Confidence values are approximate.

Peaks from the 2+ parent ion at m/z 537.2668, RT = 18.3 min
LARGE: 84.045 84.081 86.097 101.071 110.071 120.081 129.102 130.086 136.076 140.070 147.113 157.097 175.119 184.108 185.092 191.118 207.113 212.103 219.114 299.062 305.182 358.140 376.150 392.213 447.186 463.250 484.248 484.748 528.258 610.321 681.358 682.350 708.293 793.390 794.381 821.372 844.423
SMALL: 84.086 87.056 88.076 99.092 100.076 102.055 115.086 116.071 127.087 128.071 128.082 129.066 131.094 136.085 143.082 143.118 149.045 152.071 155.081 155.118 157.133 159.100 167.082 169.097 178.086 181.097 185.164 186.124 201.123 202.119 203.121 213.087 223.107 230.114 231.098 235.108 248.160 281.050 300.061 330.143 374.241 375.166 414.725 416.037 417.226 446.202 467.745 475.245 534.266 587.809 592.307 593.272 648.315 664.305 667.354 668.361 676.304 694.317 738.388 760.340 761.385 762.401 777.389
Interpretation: QTYAFASGTK
How sure: 99%
Also possible: none in contention
Calculated mass: 1072.5189 Da
Precursor mass error: +0.1 ppm
Matched intensity: 53%
Bond coverage: 8 of 9
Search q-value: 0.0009
Protein match: Butyryl-CoA:acetate CoA-transferase (HMP0721_2252, E6MJR7)
Precursor neutral mass: 1072.519 Da
Order taken from the database: Q1-T2
Peak labels:
* 84.045 = imm Q-NH3
* 84.081 = imm K-NH3
* 101.071 = a1
* 120.081 = imm F
* 129.102 = y1-H2O
* 130.086 = y1-NH3
* 136.076 = imm Y
* 147.113 = y1
* 202.119 = a2
* 212.103 = b2-H2O
* 213.087 = b2-NH3
* 230.114 = b2
* 248.160 = y2
* 305.182 = y3
* 375.166 = b3-H2O
* 376.150 = b3-NH3
* 392.213 = y4
* 446.202 = b4-H2O
* 447.186 = b4-NH3
* 463.250 = y5
* 528.258 = precursor-H2O^2+
* 592.307 = y6-H2O
* 593.272 = b5-H2O
* 610.321 = y6
* 664.305 = b6-H2O
* 681.358 = y7
* 844.423 = y8

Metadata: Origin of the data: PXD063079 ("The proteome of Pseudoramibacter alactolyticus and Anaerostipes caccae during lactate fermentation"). Organisms in this study: Anaerostipes caccae and Pseudoramibacter alactolyticus. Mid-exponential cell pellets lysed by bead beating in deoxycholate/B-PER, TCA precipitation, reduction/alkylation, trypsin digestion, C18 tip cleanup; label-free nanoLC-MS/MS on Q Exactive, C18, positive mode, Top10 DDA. Digestion: trypsin. Instrument used: Q Exactive. Fragmentation used: HCD.